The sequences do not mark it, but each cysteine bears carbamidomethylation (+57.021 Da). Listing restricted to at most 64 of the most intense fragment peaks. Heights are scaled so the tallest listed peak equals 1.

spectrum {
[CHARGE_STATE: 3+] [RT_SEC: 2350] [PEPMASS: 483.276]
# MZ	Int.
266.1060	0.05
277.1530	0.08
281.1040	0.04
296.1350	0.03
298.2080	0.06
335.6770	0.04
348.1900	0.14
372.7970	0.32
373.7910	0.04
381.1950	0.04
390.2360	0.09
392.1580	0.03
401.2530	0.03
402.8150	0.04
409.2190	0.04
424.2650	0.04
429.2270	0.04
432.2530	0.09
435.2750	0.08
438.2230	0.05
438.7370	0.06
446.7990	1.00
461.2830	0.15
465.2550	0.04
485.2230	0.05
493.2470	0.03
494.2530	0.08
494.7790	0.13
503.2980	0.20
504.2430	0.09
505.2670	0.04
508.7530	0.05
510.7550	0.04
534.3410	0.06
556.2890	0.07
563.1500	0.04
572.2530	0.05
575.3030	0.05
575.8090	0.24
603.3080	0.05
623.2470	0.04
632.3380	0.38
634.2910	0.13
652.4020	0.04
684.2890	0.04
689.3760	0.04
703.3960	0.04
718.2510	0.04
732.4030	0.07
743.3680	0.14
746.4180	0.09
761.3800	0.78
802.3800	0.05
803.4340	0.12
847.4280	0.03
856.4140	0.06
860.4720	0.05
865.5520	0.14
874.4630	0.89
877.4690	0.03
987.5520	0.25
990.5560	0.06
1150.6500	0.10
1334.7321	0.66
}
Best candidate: IALYIIEEAERK - 99%
Modified residues: none | Elemental formula: C66H110N16O20 | Calculated mass: 1446.8082 Da | Share of listed intensity explained: 51% | Cleavages seen: 8 of 11 | Precursor neutral mass: 1446.806 Da
Annotation:
mz,ion
277.1530,int(LY)
298.2080,b3
348.1900,int(ALY)
381.1950,y6 2+
429.2270,y7-NH3 2+
432.2530,y3
461.2830,b4
503.2980,y4
575.8090,y9 2+
632.3380,y5
743.3680,y6-H2O
761.3800,y6
874.4630,y7
987.5520,y8
1334.7321,y11

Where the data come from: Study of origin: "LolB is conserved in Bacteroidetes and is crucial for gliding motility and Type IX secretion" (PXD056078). Source organism: Flavobacterium johnsoniae. The peptides come from proteins digested with trypsin. What were the spectra measured on? timsTOF Pro.